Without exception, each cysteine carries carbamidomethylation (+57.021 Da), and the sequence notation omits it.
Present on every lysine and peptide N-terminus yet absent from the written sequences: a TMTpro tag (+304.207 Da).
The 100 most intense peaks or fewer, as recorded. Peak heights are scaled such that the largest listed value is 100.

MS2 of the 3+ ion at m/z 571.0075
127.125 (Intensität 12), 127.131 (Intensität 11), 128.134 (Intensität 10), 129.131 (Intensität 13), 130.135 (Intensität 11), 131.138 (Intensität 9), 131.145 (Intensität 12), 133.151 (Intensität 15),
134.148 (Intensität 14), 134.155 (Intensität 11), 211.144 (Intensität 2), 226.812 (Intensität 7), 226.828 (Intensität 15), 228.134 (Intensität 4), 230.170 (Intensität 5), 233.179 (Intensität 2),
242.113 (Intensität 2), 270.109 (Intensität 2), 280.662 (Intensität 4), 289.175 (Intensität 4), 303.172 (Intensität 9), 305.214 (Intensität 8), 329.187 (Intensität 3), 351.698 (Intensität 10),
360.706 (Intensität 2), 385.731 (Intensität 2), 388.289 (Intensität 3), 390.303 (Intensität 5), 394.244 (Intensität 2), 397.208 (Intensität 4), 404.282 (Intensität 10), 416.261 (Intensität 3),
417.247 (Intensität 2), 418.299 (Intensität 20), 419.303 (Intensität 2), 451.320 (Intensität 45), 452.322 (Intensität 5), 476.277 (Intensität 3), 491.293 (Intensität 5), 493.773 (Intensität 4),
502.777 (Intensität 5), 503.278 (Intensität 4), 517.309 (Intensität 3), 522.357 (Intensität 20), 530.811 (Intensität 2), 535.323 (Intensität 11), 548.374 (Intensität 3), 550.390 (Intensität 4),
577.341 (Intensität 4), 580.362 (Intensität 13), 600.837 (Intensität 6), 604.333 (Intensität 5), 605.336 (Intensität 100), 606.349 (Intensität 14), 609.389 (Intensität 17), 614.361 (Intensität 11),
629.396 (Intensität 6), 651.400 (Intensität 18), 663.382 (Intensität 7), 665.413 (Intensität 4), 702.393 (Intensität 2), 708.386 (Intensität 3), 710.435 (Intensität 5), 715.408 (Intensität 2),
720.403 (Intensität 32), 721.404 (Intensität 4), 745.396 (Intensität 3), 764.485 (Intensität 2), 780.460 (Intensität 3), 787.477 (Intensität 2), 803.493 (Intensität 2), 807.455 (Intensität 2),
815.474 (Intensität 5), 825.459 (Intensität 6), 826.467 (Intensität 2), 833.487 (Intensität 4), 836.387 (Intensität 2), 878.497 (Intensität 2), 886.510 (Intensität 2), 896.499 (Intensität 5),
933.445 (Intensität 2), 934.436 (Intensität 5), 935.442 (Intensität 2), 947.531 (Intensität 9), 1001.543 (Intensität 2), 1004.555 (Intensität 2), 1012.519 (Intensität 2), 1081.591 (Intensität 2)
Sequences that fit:
  VMANLNIAEK: 0.99
Chemical formula: C63[13C]14H133N15[15N]4O21S | Monoisotopic mass: 1709.9995 Da | Precursor error: +0.7 ppm | Share of listed intensity explained: 42% | Bonds covered: 8 of 9 | Measured neutral mass: 1710.001 Da
Identified fragments:
y1: 451.32
y2: 580.36
y3: 651.40
y4: 764.49
b1: 404.28
b2: 535.32
b4: 720.40
b5: 833.49
b6: 947.53
b2-18: 517.31
b4-18: 702.39
b5-18: 815.47
cleaved tag: 305.21
tag reporter: 127.13
tag reporter: 127.13
tag reporter: 128.13
tag reporter: 129.13
tag reporter: 130.14
tag reporter: 131.14
tag reporter: 131.15
tag reporter: 133.15
tag reporter: 134.15
tag reporter: 134.16
y1 isotope: 452.32
b4 isotope: 721.40

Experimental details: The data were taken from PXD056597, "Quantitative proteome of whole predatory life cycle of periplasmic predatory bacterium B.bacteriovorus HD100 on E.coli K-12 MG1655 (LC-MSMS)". The sample is from Bdellovibrio bacteriovorus HD100. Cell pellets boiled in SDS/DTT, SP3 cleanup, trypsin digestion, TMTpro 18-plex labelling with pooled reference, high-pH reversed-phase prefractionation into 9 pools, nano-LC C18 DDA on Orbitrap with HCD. Conditions of this sample: strain: HD100 and K-12 MG1655; material: cell pellet; genotype: wild type; medium: Ca/HEPES buffer. Protein digestion was performed with trypsin. Tandem mass spectra were obtained on Orbitrap Fusion Lumos.